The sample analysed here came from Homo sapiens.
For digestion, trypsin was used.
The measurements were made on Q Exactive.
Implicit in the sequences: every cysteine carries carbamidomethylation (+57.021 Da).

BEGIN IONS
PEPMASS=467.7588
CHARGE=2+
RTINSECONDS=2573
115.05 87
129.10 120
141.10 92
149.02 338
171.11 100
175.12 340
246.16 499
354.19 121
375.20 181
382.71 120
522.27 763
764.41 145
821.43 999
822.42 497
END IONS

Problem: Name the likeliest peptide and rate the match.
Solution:
- IGK[GG]FEAR 0.99

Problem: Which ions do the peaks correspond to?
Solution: y6 = 821.43 | y4 = 522.27 | y2 = 246.16 | y1 = 175.12 | y3 = 375.20 | y5 = 764.41 | y5++ = 382.71 | b2 = 171.11